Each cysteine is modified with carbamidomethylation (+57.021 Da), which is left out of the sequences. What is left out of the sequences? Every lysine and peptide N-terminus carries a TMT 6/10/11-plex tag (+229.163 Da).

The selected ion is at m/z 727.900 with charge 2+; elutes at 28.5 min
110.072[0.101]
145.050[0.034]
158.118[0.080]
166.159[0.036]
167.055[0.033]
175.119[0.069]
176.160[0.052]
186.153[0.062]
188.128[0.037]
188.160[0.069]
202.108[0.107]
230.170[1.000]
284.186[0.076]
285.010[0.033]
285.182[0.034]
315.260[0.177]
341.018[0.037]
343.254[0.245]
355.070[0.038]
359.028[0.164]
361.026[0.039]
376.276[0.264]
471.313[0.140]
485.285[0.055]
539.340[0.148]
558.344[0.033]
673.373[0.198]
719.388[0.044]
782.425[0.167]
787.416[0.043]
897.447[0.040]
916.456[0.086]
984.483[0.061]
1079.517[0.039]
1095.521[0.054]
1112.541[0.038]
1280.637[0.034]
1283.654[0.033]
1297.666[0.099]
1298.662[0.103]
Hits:
1) IQSDNEYK (99%)
Modifications: only the fixed ones
Formula: C58[13C]8H105N13[15N]2O21
Share of listed intensity explained: 66%
Bond coverage: 7 of 7
Specificity: one end was not made by the enzyme
Peak assignments:
230.170 cleaved tag
376.276 y1
343.254 b1
673.373 b4
315.260 a1
782.425 y4
539.340 y2
471.313 b2
916.456 b6
984.483 y6
1095.521 y7-17
719.388 parent-17(2+)
787.416 b5
897.447 y5
1079.517 b7
1112.541 y7
558.344 b3

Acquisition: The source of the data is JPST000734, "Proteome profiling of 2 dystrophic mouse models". The sample was obtained from Mus musculus. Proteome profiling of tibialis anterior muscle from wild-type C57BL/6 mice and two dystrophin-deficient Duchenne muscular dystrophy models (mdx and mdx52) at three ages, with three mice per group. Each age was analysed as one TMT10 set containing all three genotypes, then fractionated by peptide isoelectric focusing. The sample: strain: C57BL/6 background; material: tibialis anterior muscle; health: mixed: healthy and Duchenne muscular dystrophy models; multiplexed genotypes: wild type, mdx, mdx52 (3 mice each); fraction: IEF fraction 45. The proteins underwent trypsin digestion. Measured on Q Exactive (HCD).